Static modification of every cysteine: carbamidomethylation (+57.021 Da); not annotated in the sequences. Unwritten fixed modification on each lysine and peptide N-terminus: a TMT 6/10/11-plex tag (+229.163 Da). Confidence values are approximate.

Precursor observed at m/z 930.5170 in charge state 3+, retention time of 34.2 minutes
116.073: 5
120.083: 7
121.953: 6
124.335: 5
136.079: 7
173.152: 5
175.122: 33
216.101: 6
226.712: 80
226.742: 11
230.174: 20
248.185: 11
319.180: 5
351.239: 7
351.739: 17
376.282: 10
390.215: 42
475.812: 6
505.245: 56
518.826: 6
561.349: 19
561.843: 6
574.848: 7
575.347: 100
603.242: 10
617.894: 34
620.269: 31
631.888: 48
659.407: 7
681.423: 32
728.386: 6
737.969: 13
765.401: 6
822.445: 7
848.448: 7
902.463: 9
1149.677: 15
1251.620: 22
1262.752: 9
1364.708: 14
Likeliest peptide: KDLYGNIVLSGGTTM(ox)FSGIADR (confidence 90%)
Molecular formula: C117[13C]8H203N29[15N]2O38S | Monoisotopic mass: 2788.4835 Da | Share of listed intensity explained: 47% | Bonds covered: 7 of 21 | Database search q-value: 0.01 | Order taken from the database: K1-D2, L3-N6, S10-M15, F16-D21
Ions assigned: [(175.12, "y1"), (765.40, "y7"), (351.74, "b2^2+"), (1149.68, "b6"), (575.35, "b6^2+"), (1262.75, "b7"), (631.89, "b7^2+"), (681.42, "b8^2+"), (737.97, "b9^2+"), (848.45, "y8-CH4SO"), (1251.62, "y13-CH4SO"), (1364.71, "y14-CH4SO"), (216.10, "internal GGT"), (120.08, "immonium F"), (136.08, "immonium Y"), (230.17, "tag ion")]

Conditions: Sample: Arabidopsis thaliana. Recorded for this sample: material: whole seedlings. Proteins were digested with trypsin. Instrument = Q Exactive; fragmentation = HCD.